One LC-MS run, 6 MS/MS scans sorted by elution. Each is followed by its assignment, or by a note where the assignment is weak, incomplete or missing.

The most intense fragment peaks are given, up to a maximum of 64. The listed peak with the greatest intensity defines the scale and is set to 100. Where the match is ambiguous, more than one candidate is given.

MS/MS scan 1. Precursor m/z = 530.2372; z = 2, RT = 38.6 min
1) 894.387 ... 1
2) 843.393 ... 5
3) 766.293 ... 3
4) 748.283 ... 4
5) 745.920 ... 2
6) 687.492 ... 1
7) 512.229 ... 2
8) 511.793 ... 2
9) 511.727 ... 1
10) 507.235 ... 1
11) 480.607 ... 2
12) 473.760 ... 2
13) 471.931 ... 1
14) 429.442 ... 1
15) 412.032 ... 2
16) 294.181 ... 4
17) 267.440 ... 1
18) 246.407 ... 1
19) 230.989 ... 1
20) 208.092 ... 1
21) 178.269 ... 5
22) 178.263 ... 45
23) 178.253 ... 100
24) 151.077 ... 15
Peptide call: unassigned

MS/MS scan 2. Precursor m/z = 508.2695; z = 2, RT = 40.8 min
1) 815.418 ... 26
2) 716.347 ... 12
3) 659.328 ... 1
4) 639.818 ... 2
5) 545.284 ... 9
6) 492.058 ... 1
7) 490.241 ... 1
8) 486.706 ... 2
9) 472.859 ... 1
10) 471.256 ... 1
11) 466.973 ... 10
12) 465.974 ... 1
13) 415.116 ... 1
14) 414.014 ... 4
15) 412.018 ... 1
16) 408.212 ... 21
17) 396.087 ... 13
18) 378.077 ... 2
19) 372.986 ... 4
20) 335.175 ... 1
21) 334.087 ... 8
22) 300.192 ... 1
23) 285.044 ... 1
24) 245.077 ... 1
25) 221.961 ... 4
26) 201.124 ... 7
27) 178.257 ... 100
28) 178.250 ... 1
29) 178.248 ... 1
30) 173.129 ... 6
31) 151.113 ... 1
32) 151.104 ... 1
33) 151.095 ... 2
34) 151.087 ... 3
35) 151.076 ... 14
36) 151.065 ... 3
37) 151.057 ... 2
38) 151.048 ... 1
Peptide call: unidentified

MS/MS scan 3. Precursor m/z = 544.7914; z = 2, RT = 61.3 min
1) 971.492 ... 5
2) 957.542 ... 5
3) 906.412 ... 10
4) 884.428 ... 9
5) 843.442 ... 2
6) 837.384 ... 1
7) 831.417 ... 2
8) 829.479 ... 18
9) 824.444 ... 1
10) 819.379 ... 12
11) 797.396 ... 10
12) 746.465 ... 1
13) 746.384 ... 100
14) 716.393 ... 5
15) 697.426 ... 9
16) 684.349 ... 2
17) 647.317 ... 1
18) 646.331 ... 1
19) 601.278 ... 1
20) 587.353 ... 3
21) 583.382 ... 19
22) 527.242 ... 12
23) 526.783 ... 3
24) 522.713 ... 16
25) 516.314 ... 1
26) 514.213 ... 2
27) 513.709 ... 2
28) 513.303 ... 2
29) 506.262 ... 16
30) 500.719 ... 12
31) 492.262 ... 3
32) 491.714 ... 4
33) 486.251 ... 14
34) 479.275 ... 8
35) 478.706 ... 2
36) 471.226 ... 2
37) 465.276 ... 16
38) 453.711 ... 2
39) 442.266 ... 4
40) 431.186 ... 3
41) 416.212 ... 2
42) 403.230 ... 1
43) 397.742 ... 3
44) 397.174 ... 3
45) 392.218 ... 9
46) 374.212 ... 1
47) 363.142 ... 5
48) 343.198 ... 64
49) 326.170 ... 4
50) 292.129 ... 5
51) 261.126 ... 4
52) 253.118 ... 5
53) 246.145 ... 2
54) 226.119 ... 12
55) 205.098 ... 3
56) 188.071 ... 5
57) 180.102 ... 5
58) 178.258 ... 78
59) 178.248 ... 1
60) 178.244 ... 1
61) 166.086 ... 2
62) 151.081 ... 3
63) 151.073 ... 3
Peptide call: RLFDDVPQV
Match confidence: 90%
Next best: nothing close
Mass error: +1.9 ppm
Peak assignments: y2 = 246.15, y3-NH3 = 326.17, y3 = 343.20, y4 = 442.27, b8++ = 486.25, b5 = 647.32, b6 = 746.38, b7 = 843.44, b8 = 971.49

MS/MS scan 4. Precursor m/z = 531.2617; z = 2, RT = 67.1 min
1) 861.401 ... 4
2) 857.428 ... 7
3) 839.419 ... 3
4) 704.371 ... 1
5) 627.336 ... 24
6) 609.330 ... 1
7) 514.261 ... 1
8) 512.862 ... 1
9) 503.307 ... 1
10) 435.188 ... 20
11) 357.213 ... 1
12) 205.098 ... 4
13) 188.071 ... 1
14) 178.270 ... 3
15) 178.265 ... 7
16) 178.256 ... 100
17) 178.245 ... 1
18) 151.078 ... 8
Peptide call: TVPDTITEW
Match confidence: 90%
Next best: nothing close
Mass error: +1.1 ppm
Peak assignments: y1 = 205.10, y3 = 435.19, b6-H2O = 609.33, b6 = 627.34, b8-H2O = 839.42, b8 = 857.43, y7 = 861.40

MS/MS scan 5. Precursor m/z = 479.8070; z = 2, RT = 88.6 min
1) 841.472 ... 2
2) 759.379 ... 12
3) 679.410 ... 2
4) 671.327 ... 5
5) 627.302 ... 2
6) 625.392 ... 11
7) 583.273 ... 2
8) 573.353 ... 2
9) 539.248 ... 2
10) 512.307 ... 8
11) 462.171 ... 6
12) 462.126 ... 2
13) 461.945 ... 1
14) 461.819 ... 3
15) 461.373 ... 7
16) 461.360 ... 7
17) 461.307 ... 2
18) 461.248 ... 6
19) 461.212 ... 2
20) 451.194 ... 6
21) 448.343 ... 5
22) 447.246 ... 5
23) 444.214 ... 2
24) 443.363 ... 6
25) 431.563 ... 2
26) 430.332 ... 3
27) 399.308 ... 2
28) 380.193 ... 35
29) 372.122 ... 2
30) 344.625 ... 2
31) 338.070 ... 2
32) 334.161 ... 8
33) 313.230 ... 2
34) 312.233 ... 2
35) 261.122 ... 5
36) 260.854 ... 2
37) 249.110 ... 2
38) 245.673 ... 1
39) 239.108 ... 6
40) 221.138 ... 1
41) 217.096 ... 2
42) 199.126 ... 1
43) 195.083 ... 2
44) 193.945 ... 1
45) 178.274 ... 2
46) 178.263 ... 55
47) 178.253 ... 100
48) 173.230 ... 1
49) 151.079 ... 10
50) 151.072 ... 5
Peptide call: unknown

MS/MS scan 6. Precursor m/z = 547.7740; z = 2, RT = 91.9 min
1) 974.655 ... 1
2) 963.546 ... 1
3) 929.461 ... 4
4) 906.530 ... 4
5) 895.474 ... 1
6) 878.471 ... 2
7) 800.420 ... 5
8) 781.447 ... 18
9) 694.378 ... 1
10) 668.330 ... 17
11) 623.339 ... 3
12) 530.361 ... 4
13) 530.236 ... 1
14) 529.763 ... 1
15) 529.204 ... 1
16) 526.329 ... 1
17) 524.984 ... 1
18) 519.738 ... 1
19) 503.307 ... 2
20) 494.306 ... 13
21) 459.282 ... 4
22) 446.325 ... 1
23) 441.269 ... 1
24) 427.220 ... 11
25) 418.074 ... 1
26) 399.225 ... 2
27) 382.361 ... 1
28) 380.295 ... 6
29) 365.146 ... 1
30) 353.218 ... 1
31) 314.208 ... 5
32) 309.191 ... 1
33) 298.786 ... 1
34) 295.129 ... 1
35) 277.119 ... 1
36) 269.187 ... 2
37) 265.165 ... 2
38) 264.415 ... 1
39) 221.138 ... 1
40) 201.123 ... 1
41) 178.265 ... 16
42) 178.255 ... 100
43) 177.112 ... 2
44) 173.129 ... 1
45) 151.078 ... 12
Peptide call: DTPLPYLEF
Match confidence: 80%
Next best: nothing close
Peak assignments: y2-H2O = 277.12, y2 = 295.13, a4 = 399.23, b4 = 427.22, y5 = 668.33, b7 = 800.42, y7 = 878.47, b8 = 929.46
Probably co-isolated: SLLPPDALVGL [z=2] - b2 = 201.12, b3 = 314.21, b6 = 623.34, b7 = 694.38, y8 = 781.45, b9 = 906.53, b10 = 963.55

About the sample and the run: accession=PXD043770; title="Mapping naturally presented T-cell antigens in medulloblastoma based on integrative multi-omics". Sample organism: Homo sapiens. Sample conditions: material: brain tumor tissue; clinical group: medulloblastoma; extract: HLA class I immunoprecipitation (W6/32). Digestion enzyme: none used. Spectra were recorded on Orbitrap Fusion Lumos using CID fragmentation.